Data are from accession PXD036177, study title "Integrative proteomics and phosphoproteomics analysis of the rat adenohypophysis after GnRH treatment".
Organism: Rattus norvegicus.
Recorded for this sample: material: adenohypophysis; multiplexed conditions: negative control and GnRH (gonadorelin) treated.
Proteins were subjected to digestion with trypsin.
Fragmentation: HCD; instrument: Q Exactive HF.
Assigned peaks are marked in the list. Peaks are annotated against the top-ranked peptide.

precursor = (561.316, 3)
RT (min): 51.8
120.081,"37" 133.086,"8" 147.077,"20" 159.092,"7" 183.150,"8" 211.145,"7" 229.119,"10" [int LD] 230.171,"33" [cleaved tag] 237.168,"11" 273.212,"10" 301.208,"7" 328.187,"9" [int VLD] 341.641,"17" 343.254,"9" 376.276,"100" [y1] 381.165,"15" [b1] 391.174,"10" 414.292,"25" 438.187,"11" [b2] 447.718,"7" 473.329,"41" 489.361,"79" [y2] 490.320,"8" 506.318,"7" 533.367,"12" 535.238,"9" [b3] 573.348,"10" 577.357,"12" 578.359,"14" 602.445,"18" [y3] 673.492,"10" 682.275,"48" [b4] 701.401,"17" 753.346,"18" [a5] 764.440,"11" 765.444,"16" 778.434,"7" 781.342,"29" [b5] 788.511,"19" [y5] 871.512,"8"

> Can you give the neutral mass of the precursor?
Result 1680.926 Da; calc: (m/z − 1.00728) × 3.

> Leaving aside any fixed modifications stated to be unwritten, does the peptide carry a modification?
Yes. To be listed: a TMT 6/10/11-plex tag on the N-terminus, trioxidation on C1, oxidation on M4 and a TMT 6/10/11-plex tag on K11.

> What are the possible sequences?
(tmt)-C(triox)GPM(ox)VLDALIK(tmt) (prob. 90%)

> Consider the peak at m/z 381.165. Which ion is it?
m/z 381.165 is due to b1, that is, the first residue (C), charge 1+.

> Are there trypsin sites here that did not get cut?
None present.

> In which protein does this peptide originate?
Succinate dehydrogenase [ubiquinone] iron-sulfur subunit, mitochondrial (Sdhb, P21913), residues 70 to 80; it is shared, with other genes numbering 1.